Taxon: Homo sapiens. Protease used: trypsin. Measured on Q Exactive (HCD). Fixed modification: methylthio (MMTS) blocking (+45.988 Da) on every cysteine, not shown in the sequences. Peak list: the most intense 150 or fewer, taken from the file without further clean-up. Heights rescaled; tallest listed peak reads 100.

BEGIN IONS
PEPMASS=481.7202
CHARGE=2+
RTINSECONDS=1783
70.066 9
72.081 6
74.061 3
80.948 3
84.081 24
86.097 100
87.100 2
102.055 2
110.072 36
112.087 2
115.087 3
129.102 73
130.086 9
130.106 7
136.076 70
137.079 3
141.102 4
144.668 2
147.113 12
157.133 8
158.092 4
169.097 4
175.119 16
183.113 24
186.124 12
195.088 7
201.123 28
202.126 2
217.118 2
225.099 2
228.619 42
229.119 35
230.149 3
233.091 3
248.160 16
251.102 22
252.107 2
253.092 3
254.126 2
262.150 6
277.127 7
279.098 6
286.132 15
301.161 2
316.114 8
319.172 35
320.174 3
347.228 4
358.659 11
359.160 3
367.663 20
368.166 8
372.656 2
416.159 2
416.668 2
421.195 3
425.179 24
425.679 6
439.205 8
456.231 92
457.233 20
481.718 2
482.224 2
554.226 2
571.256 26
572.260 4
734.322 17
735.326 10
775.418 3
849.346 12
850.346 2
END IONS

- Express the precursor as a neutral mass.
  In daltons, 961.426, from (m/z − 1.00728) × 2.

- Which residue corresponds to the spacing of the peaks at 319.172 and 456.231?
  For a gap of 137.059, the match is histidine (H), with residue mass 137.059.

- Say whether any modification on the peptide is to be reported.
  No, none to report.

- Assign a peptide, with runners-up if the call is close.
  LDYDHGSR
Probability: 0.99

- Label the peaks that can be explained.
  86.097 -> imm(L/I) | 87.100 -> imm(L/I) isotope | 110.072 -> imm(H) | 112.087 -> imm(R-NH3) | 136.076 -> imm(Y) | 137.079 -> imm(Y) isotope | 158.092 -> y1-NH3 | 175.119 -> y1 | 195.088 -> internal HG | 201.123 -> a2 | 202.126 -> a2 isotope | 225.099 -> internal DH-CO | 228.619 -> y4++ | 251.102 -> internal DY-CO | 252.107 -> internal DY-CO isotope | 253.092 -> internal DH | 262.150 -> y2 | 277.127 -> y5-H2O++ | 279.098 -> internal DY | 286.132 -> y5++ | 301.161 -> y3-H2O | 319.172 -> y3 | 320.174 -> y3 isotope | 358.659 -> y6-H2O++ | 359.160 -> y6-H2O++ isotope | 367.663 -> y6++ | 368.166 -> y6++ isotope | 416.159 -> internal YDH | 416.668 -> y7-NH3++ | 425.179 -> y7++ | 425.679 -> y7++ isotope | 439.205 -> y4-NH3 | 456.231 -> y4 | 457.233 -> y4 isotope | 481.718 -> parent++ | 482.224 -> parent++ isotope | 554.226 -> y5-NH3 | 571.256 -> y5 | 572.260 -> y5 isotope | 734.322 -> y6 | 735.326 -> y6 isotope | 849.346 -> y7 | 850.346 -> y7 isotope

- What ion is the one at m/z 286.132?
  What appears at m/z 286.132 is y5++, namely the last 5 residues (DHGSR), charge 2+.

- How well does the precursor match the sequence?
  The expected m/z is 481.7200, making the error +0.5 ppm.